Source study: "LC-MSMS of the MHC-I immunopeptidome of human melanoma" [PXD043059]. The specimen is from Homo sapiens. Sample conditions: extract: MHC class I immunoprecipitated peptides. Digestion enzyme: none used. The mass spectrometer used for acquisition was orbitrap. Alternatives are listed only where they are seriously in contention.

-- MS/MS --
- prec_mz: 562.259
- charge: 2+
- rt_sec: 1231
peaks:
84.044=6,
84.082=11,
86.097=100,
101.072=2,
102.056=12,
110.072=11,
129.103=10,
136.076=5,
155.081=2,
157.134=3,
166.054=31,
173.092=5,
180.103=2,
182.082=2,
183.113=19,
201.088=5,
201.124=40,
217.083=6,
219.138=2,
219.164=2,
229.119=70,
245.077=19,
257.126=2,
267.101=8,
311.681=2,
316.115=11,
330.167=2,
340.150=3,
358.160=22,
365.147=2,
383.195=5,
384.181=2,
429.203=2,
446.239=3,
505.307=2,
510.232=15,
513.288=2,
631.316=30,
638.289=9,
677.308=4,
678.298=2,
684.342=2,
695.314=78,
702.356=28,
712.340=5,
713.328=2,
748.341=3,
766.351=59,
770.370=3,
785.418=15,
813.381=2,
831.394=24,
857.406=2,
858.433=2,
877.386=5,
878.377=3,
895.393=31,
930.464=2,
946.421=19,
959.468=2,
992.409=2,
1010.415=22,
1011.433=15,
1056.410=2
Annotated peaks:
  84.044 imm. E-18
  86.097 imm. L/I
  101.072 imm. Q
  102.056 imm. E
  166.054 y1
  173.092 EA-28 internal
  201.088 EA internal
  201.124 a2
  217.083 DE-28 internal
  229.119 b2
  245.077 DE internal
  257.126 AGQ internal
  267.101 y2
  316.115 DEA internal
  330.167 a3
  340.150 b3-18
  358.160 b3
  429.203 b4
  510.232 y4
  631.316 y6-64
  638.289 y5
  677.308 y6-18
  678.298 y6-17
  695.314 y6
  702.356 y7-64
  748.341 y7-18
  766.351 y7
  770.370 b7
  831.394 y8-64
  857.406 b8
  877.386 y8-18
  878.377 y8-17
  895.393 y8
  946.421 y9-64
  992.409 y9-18
  1010.415 y9
Sequence: LDEAGQRSTM[Oxidation]
Confidence in the match: near certain
Runners-up: none found
Modifications: oxidation on M10
Calculated mass: 1122.4975 Da
Bond coverage: 9 of 9
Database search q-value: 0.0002
From protein: Plasma membrane ascorbate-dependent reductase CYBRD1 (CYBRD1, Q53TN4)
Position in protein: 277-286
Species: Homo sapiens
Observed mass: 1122.503 Da
Residues the ladder does not order: none